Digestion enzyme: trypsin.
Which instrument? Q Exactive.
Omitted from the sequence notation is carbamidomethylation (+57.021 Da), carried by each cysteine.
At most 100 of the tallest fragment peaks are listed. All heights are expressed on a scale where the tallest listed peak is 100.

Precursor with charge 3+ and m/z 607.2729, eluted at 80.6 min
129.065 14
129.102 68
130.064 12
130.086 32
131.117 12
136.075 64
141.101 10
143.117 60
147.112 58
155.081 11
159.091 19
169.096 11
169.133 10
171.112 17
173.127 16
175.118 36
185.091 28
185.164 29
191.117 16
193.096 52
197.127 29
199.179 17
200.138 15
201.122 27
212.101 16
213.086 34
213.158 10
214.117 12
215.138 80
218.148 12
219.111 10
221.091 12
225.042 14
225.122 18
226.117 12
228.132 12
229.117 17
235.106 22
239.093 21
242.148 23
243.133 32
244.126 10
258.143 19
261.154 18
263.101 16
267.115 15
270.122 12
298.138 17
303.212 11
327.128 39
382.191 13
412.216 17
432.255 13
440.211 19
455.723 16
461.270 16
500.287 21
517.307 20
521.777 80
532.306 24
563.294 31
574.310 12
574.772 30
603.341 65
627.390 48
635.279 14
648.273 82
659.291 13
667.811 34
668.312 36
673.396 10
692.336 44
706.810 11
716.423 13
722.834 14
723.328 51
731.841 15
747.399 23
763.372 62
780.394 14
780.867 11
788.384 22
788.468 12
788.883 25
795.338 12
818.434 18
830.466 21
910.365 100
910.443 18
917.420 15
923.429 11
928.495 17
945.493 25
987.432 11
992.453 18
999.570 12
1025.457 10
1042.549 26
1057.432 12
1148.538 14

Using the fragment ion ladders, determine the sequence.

Neutral mass 1818.797 Da (precursor m/z 607.2729, 3+).

We read the y series from the C-terminus, starting from water plus a proton (19.018):
y1 147.112: +128.094 = K
y2 303.212: +156.100 = R
y3 432.255: +129.043 = E
y4 563.294: +131.039 = M
y5 692.336: +129.042 = E
y6 763.372: +71.036 = A
y7 910.443: +147.071 = F
y8 1025.457: +115.014 = D
Beyond the last y ion, up to the whole peptide (MH+): 794.35 = an unread stretch

b ladder (N-terminus first), start = proton (1.007):
b 648.273: +647.266 = an unread stretch
b 795.338: +147.065 = F
b 910.365: +115.027 = D
b 1057.432: +147.067 = F

Combined: {647.266}FDFAEMERK. These steps give only the mass of each gap.

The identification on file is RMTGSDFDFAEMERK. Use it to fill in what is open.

647.266: RMTGSD, 647.270 by calculation
Peptide mass: 1818.803 Da (calculated).

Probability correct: 0.99
Fragment assignments: 129.102 is y1-H2O, 130.086 is y1-NH3, 147.112 is y1, 303.212 is y2, 382.191 is y6^2, 432.255 is y3, 455.723 is y7^2, 563.294 is y4, 635.279 is y10-H2O^2, 648.273 is b6, 692.336 is y5, 763.372 is y6, 795.338 is b7, 910.365 is b8, 910.443 is y7, 1025.457 is y8, 1057.432 is b9